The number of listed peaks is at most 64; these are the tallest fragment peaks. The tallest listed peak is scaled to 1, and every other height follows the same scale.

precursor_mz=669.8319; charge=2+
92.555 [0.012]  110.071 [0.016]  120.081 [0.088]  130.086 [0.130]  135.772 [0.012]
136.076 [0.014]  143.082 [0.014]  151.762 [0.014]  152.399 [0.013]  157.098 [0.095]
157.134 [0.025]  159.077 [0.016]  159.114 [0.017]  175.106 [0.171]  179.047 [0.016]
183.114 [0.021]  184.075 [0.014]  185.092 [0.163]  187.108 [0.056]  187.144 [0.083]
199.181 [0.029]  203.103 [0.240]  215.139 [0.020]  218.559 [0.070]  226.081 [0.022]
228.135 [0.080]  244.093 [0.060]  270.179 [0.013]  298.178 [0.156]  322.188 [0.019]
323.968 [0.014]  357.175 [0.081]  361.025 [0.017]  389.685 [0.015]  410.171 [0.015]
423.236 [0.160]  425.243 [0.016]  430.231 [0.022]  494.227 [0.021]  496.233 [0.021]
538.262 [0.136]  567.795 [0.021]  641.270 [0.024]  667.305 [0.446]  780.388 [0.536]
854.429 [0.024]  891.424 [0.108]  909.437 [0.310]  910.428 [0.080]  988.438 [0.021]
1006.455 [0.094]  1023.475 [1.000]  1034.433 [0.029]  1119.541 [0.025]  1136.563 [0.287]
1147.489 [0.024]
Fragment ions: 322.188 [y2], 423.236 [y3], 538.262 [y4], 667.305 [y5], 780.388 [y6], 909.437 [y7], 1023.475 [y8], 1136.563 [y9], 203.103 [b2], 430.231 [b4], 891.424 [y7-H2O], 1006.455 [y8-NH3], 1119.541 [y9-NH3], 185.092 [b2-H2O], 298.178 [b3-H2O], 175.106 [a2], 187.144 [internal TI-CO], 215.139 [internal TI], 226.081 [internal NE-H2O], 228.135 [internal IN], 244.093 [internal NE], 357.175 [internal INE], 120.081 [imm F]
Match: TTINEIEDTFR - 99%
Elemental formula: C57H91N15O22; Backbone bonds with an ion: 8 of 10; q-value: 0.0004; Taxon: Homo sapiens; Precursor neutral mass: 1337.649 Da

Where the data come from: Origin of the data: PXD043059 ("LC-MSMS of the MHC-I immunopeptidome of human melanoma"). The sample was taken from Homo sapiens. Recorded for this sample: extract: MHC class I immunoprecipitated peptides. No enzymatic digestion preceded the measurement of these peptides. The mass spectrometer used for acquisition was orbitrap.